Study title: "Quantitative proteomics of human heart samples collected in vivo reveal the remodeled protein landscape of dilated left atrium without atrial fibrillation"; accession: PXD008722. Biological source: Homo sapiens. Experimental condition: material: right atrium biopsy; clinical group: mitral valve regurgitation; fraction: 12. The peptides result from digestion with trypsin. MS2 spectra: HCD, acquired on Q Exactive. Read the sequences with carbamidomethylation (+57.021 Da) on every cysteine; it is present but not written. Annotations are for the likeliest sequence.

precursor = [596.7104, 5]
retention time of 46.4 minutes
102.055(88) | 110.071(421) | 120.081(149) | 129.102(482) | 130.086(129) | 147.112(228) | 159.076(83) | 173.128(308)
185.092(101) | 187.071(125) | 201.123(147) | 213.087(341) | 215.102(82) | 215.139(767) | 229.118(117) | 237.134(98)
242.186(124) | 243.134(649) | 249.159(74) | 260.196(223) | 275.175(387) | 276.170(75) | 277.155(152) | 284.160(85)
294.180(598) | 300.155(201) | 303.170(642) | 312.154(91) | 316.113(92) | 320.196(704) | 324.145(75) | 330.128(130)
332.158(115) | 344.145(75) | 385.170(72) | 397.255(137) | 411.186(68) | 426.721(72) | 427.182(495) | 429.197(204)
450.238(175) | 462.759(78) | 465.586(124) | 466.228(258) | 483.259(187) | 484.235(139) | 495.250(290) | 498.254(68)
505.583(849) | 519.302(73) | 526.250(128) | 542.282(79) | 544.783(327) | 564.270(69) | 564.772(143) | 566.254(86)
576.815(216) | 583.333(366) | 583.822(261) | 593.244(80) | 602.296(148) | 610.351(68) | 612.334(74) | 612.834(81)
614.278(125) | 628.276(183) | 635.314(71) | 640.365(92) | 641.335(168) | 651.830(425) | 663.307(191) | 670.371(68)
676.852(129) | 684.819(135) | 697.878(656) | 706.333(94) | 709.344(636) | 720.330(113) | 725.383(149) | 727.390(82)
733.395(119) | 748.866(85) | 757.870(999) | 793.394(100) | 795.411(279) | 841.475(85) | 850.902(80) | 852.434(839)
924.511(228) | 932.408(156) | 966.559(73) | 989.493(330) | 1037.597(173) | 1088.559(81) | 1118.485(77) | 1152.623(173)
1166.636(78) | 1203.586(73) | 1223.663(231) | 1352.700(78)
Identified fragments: 102.055 immonium E; 110.071 immonium H; 129.102 y1-H2O+; 130.086 y1-NH3+; 147.112 y1+; 159.076 int. EG-CO; 185.092 int. PD-CO; 187.071 int. EG; 201.123 int. DI-CO; 213.087 int. PD; 215.102 int. VD; 215.139 a2+; 229.118 int. DI; 237.134 int. VH; 242.186 y2-H2O+; 243.134 b2+; 260.196 y2+; 300.155 b3+; 312.154 int. PDV; 316.113 int. EGE; 324.145 int. WH; 330.128 int. DVD; 344.145 int. DID; 397.255 y3+; 411.186 b4-H2O+; 426.721 y7++; 427.182 int. PDVD; 429.197 b4+; 465.586 b13+++; 495.250 y8++; 505.583 y13+++; 526.250 int. PDVDV; 542.282 b5+; 544.783 y9++; 583.333 y4+; 583.822 b11++; 602.296 y10++; 640.365 b12++; 651.830 y11++; 663.307 int. PDVDVH; 670.371 b6+; 697.878 b13++; 709.344 y12++; 727.390 b7+; 733.395 b14++; 748.866 y13-H2O++; 757.870 y13++; 793.394 y14++; 795.411 y6+; 850.902 y15++; 852.434 y7+; 989.493 y8+; 1088.559 y9+; 1166.636 b11+; 1203.586 y10+
Assignment: LEGELKGPKVDIDAPDVDVHGPDWHLK [very strong, 99%]
Chemical formula: C134H207N35O42; Precursor mass error: +0.6 ppm; Matched intensity: 64%; Bonds covered: 21 of 26; Protein's organism: Homo sapiens